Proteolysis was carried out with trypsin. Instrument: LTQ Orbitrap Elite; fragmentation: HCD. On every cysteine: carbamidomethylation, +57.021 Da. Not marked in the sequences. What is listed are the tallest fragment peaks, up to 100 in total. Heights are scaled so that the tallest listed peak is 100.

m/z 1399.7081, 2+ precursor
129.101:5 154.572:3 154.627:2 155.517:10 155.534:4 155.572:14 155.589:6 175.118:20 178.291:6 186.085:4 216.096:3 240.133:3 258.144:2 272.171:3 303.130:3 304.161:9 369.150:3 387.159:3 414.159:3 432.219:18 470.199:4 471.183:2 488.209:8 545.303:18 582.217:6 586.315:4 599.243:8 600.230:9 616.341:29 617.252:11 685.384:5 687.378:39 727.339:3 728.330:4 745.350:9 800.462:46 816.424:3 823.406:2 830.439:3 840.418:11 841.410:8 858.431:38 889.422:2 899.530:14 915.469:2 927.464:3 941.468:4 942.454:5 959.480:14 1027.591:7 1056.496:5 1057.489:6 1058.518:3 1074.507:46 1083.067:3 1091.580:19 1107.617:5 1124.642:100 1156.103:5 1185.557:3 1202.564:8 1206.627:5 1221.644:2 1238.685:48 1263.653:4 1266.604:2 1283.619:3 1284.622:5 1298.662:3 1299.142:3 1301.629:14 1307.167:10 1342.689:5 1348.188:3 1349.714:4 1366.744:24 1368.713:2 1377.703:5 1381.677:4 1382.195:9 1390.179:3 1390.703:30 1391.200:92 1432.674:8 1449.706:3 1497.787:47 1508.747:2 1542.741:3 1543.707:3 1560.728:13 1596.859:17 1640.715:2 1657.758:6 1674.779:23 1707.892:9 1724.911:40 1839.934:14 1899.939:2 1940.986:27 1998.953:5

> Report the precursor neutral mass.
Neutral mass: 2797.402 Da; formula: (m/z − 1.00728) × 2.

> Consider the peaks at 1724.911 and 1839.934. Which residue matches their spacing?
The peaks are 115.023 apart, matching aspartate (D) with residue mass 115.027.

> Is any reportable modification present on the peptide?
Nope.

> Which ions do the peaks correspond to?
1124.642: y10
1391.200: p-NH3^2
1238.685: y11
1497.787: y13
800.462: y7
1074.507: b10
1724.911: y15
687.378: y6
858.431: b8
1390.703: p-H2O^2
616.341: y5
1940.986: y17
1366.744: y12
1674.779: b15
175.118: y1
1091.580: y19^2
432.219: y3
545.303: y4
1596.859: y14
1301.629: b12
959.480: b9
1839.934: y16
899.530: y8
1560.728: b14
617.252: b6
840.418: b8-H2O
1307.167: y23^2
1707.892: y15-NH3
745.350: b7
600.230: b6-NH3
304.161: y2
599.243: b6-H2O
488.209: b5
1432.674: b13
1202.564: b11
841.410: b8-NH3
1027.591: y9
1657.758: b15-NH3
1156.103: y20^2
1206.627: y21^2
1056.496: b10-H2O
1342.689: y24^2
1107.617: y10-NH3
1998.953: b18
942.454: b9-NH3
470.199: b5-H2O
941.468: b9-H2O
1349.714: y12-NH3
186.085: b2
1263.653: y22^2
830.439: a8
1298.662: y23-NH3^2
1083.067: y19-NH3^2
369.150: b4-H2O
216.096: internal NT
1283.619: b12-H2O
387.159: b4
303.130: internal SNT
240.133: internal EK-H2O
1543.707: b14-NH3
727.339: b7-H2O
471.183: b5-NH3
258.144: internal EK

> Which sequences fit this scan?
1. NASNTEKLTDQVMQNPQVLAALQER (firm, 99%)